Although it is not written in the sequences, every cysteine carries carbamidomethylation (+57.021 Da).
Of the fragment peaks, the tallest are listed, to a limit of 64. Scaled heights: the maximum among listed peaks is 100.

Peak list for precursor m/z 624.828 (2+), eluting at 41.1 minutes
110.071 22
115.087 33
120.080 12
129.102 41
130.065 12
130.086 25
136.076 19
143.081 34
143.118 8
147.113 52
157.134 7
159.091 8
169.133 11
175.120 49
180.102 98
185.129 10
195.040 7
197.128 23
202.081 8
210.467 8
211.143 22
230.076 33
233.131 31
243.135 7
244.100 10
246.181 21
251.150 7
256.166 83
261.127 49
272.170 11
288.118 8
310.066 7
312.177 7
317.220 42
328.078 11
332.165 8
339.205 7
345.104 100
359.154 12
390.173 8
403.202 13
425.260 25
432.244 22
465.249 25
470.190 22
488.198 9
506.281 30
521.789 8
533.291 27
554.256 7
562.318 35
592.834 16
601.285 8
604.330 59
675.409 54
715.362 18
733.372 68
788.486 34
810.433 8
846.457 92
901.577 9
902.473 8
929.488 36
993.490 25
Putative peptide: AALM[Oxidation]LEATDAVK (0.99)
Chemical formula: C53H93N13O19S
Theoretical neutral mass: 1247.6431 Da
Ions assigned: 115.09 [a(2)] | 129.10 [y(1)-H2O] | 130.09 [y(1)-NH3] | 143.08 [b(2)] | 147.11 [y(1)] | 246.18 [y(2)] | 256.17 [b(3)] | 288.12 [int ATD] | 317.22 [y(3)] | 332.17 [int ALM[Oxidation]] | 339.21 [b(4)-CH4SO] | 359.15 [int ATDA] | 403.20 [b(4)] | 432.24 [y(4)] | 533.29 [y(5)] | 592.83 [precursor-CH4SO^2+] | 604.33 [y(6)] | 715.36 [y(7)-H2O] | 733.37 [y(7)] | 846.46 [y(8)] | 929.49 [y(9)-CH4SO] | 993.49 [y(9)]
Further peaks fit a co-eluting peptide: DNDLILHLHR [z=2] - 175.12 [y(1)] | 230.08 [b(2)] | 312.18 [y(2)] | 345.10 [b(3)] | 425.26 [y(3)] | 562.32 [y(4)] | 675.41 [y(5)] | 788.49 [y(6)] | 901.58 [y(7)]

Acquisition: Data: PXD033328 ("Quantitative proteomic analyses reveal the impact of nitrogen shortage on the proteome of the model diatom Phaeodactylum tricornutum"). organism=Phaeodactylum tricornutum. Conditions of this sample: strain: Pt1 CCMP2561; material: cells; time: 7 days. The protein sample was treated with trypsin for digestion. Mass spectrometer Q Exactive HF, fragmentation HCD.